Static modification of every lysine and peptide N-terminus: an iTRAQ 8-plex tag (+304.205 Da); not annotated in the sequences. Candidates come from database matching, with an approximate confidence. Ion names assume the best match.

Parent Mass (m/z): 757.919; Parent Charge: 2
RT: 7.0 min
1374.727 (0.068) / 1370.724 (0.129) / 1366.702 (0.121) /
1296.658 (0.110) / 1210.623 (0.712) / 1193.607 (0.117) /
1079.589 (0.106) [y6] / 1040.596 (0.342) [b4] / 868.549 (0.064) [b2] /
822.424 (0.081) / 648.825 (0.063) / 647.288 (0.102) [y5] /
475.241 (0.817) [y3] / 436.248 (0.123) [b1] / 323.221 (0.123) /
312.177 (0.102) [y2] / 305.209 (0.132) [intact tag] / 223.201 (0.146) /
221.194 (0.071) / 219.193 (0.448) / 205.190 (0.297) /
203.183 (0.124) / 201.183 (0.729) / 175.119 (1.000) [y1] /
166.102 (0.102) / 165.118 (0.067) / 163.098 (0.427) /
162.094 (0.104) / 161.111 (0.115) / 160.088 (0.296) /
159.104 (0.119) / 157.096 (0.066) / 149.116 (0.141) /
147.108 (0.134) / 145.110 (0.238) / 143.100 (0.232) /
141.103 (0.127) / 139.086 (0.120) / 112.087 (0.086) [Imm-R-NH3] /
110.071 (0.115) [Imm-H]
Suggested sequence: MKGDYHR 99%
Elemental formula: C52[13C]14H107N19[15N]2O17S | Theoretical neutral mass: 1513.8285 Da | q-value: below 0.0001

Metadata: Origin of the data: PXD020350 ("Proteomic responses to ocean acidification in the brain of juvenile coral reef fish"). The sample was sourced from Acanthochromis polyacanthus. Recorded for this sample: material: whole brain; time: juvenile, 5 weeks old; extract: protein, tryptic peptides, SCX fractionated; mixed channels: control and elevated CO2 (short-term, long-term, inter-generational) for sensitive and tolerant parental phenotypes. Digestion enzyme: trypsin. Instrument = Q Exactive HF.